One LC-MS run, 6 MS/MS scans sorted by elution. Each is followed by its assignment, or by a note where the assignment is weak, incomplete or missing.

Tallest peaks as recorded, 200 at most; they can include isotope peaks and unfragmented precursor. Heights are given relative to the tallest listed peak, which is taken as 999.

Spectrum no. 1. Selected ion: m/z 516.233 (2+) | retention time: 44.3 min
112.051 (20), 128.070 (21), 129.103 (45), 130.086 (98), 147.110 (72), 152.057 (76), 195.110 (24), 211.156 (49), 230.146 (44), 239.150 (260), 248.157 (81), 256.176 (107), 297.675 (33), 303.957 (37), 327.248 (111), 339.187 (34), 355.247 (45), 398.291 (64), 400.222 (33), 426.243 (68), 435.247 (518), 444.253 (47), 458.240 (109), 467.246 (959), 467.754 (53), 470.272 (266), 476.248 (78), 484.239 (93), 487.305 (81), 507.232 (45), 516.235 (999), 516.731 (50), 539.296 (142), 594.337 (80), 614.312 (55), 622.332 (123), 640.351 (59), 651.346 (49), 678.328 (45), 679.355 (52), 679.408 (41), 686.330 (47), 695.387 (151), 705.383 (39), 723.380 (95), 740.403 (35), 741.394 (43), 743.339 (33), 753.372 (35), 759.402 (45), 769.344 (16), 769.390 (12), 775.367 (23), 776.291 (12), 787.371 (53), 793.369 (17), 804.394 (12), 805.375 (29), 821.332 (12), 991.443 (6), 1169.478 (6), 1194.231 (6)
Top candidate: VRVDS[+79.9663]M[+15.9949]TK, high
Source protein: T-complex protein 1 subunit beta (CCT2, Q940P8); Species: Arabidopsis thaliana
Fragment assignments: 147.110 [y1]; 248.157 [y2]; 776.291 [y6]; 256.176 [b2]; 355.247 [b3]; 470.272 [b4]; 129.103 [y1-18]; 130.086 [y1-17]; 230.146 [y2-18]; 239.150 [b2-17]; 539.296 [b5-98]; 686.330 [b6-98]; 787.371 [b7-98]; 327.248 [a3]; 467.246 [precursor-98^2+]; 507.232 [precursor-18^2+]; 516.235 [precursor^2+]

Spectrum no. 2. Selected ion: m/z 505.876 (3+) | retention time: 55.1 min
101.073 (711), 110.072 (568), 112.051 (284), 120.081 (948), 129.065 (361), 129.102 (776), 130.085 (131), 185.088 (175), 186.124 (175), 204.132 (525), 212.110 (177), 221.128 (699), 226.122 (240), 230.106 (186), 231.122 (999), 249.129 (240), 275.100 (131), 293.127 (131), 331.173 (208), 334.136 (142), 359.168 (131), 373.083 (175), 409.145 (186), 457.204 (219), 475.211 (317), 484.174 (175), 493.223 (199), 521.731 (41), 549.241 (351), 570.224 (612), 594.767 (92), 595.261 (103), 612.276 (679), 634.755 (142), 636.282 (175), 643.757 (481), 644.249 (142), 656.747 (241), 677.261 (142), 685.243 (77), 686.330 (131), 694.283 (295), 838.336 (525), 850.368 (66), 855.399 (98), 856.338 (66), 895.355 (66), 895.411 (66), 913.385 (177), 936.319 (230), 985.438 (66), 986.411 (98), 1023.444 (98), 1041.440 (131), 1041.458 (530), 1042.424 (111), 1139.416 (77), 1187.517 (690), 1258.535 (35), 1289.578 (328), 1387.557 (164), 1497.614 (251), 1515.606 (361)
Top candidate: GATFGEDKHS[+79.9663]SDGK, medium; GATFGEDKHSS[+79.9663]DGK, very low
Localization is not certain.
Fragment assignments (top candidate): 204.132 [y2]; 838.336 [y7]; 1139.416 [y10]; 570.224 [y10^2+]; 643.757 [y11^2+]; 1387.557 [y12]; 694.283 [y12^2+]; 129.065 [b2]; 656.747 [b12^2+]; 685.243 [b13^2+]; 129.102 [y1-18]; 130.085 [y1-17]; 186.124 [y2-18]; 475.211 [y5-98]; 612.276 [y6-98]; 855.399 [y8-98]; 1041.458 [y10-98]; 594.767 [y11-98^2+]; 634.755 [y11-18^2+]; 1289.578 [y12-98]; 359.168 [b4-18]; 101.073 [a2]; 1515.606 [precursor]; 334.136 [FGE internal]; 110.072 [immonium H]; 120.081 [immonium F]

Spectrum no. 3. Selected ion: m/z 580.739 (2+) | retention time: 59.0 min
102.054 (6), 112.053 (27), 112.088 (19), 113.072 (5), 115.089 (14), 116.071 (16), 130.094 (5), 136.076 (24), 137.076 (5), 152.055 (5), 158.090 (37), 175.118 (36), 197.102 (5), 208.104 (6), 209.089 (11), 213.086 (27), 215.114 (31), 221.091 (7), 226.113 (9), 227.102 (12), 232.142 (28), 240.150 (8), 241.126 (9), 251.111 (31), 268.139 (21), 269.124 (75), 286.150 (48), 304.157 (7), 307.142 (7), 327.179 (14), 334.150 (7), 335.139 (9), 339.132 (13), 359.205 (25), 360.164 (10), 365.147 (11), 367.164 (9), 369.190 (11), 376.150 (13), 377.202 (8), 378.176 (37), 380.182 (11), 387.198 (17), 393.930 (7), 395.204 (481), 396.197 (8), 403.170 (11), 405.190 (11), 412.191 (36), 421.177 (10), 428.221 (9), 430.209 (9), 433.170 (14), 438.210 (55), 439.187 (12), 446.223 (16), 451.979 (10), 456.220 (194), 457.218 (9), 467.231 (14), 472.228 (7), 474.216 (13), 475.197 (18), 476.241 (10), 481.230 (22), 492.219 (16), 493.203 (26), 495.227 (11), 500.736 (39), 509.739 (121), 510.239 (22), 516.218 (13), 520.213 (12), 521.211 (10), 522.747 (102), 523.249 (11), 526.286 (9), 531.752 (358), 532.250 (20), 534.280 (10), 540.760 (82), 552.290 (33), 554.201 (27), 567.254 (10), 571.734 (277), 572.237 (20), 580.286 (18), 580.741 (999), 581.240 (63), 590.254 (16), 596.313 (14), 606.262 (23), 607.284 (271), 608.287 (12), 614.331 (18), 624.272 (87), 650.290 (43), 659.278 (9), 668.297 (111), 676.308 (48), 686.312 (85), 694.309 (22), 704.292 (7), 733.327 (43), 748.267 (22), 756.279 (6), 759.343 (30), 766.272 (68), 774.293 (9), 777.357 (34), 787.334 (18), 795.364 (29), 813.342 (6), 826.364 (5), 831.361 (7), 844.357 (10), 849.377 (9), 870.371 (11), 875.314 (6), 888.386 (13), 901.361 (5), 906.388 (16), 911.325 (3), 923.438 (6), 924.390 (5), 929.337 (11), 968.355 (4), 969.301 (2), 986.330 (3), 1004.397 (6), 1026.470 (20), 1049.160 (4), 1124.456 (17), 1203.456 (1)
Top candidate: ERTS[+79.9663]PDYGR, high
Fragment assignments: 175.118 [y1]; 232.142 [y2]; 395.204 [y3]; 607.284 [y5]; 774.293 [y6]; 516.218 [y8^2+]; 286.150 [b2]; 387.198 [b3]; 554.201 [b4]; 766.272 [b6]; 929.337 [b7]; 158.090 [y1-17]; 215.114 [y2-17]; 378.176 [y3-17]; 492.219 [y4-18]; 493.203 [y4-17]; 590.254 [y5-17]; 676.308 [y6-98]; 756.279 [y6-18]; 777.357 [y7-98]; 467.231 [y8-98^2+]; 268.139 [b2-18]; 269.124 [b2-17]; 369.190 [b3-18]; 456.220 [b4-98]; 668.297 [b6-98]; 748.267 [b6-18]; 831.361 [b7-98]; 911.325 [b7-18]; 888.386 [b8-98]; 968.355 [b8-18]; 102.054 [a1]; 359.205 [a3]; 531.752 [precursor-98^2+]; 571.734 [precursor-18^2+]; 580.741 [precursor^2+]; 213.086 [PD internal]; 221.091 [YG internal]; 376.150 [PDY internal]; 433.170 [PDYG internal]; 112.088 [immonium R-17]; 136.076 [immonium Y]; 532.250 [precursor-98^2+ M+1]; 572.237 [precursor-18^2+ M+1]; 581.240 [precursor^2+ M+1]; 608.287 [y5 M+1]

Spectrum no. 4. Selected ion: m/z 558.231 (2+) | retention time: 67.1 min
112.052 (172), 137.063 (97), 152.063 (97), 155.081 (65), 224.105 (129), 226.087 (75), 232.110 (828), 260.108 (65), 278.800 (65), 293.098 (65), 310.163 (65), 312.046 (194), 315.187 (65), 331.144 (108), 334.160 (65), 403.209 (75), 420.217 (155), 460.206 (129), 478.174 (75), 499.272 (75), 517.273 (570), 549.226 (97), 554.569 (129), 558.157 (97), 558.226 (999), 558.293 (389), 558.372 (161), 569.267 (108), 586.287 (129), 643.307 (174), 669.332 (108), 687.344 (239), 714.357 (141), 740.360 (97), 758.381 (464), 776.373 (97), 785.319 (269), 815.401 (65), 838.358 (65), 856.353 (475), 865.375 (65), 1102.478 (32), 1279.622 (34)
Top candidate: C[+57.0215]VATS[+79.9663]PGSTR, high
Fragment assignments: 420.217 [y4]; 517.273 [y5]; 785.319 [y7]; 856.353 [y8]; 260.108 [b2]; 331.144 [b3]; 586.287 [y6-98]; 687.344 [y7-98]; 758.381 [y8-98]; 838.358 [y8-18]; 232.110 [a2]; 549.226 [precursor-18^2+]; 155.081 [PG internal]

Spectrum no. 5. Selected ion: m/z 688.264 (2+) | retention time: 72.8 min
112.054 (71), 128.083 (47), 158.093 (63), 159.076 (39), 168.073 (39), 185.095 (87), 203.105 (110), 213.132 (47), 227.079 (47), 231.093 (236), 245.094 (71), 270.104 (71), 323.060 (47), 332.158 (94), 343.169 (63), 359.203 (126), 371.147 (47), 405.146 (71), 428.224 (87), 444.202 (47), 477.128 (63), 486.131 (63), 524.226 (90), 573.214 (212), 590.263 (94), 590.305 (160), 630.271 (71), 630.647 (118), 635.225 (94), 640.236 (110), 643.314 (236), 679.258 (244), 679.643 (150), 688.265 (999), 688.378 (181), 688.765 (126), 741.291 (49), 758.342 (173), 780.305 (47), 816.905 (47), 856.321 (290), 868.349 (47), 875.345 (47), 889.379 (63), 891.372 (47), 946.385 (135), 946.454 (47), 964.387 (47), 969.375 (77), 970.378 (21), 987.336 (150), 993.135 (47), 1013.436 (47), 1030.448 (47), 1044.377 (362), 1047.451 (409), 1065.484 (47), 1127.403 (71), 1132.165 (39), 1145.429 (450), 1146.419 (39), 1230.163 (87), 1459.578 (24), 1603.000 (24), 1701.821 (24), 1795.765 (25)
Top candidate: TETGMDTNS[+79.9663]PSR, fairly high
Fragment assignments: 359.203 [y3]; 640.236 [y5]; 741.291 [y6]; 371.147 [y6^2+]; 856.321 [y7]; 987.336 [y8]; 1044.377 [y9]; 1145.429 [y10]; 573.214 [y10^2+]; 231.093 [b2]; 635.225 [b6]; 158.093 [y1-17]; 428.224 [y4-98]; 643.314 [y6-98]; 758.342 [y7-98]; 889.379 [y8-98]; 946.385 [y9-98]; 1047.451 [y10-98]; 1127.403 [y10-18]; 524.226 [y10-98^2+]; 203.105 [a2]; 679.258 [precursor-18^2+]; 159.076 [TG internal]

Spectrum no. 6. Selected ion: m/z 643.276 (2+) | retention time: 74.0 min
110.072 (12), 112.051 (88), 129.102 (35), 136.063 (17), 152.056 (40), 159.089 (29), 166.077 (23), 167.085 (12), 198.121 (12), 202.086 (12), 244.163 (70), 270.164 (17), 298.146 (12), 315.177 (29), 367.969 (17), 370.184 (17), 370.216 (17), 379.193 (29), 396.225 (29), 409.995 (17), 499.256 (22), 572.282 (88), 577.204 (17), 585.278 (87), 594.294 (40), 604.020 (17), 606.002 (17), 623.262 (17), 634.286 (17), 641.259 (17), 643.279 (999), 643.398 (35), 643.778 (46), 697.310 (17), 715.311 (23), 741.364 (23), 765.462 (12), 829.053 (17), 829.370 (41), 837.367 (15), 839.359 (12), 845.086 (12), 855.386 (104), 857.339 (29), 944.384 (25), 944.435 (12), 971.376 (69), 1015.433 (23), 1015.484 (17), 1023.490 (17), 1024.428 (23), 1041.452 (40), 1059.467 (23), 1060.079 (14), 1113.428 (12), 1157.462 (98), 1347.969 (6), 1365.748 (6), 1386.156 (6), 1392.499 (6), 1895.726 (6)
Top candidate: KWNSEETS[+79.9663]PK, fairly high; KWNSEET[+79.9663]SPK, very low
Localization is not certain.
Fragment assignments (top candidate): 244.163 [y2]; 641.259 [y5]; 857.339 [y7]; 971.376 [y8]; 1157.462 [y9]; 315.177 [b2]; 129.102 [y1-18]; 1059.467 [y9-98]; 944.435 [b8-98]; 1041.452 [b9-98]; 594.294 [precursor-98^2+]; 634.286 [precursor-18^2+]; 643.279 [precursor^2+]; 159.089 [immonium W]; 643.778 [precursor^2+ M+1]

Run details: The origin of the sample is Arabidopsis thaliana. Phosphopeptide-enriched protein digests from Arabidopsis plants analysed by LC-MS/MS on a TripleTOF 5600. Protein cleavage by trypsin. Instrument used: TripleTOF 5600.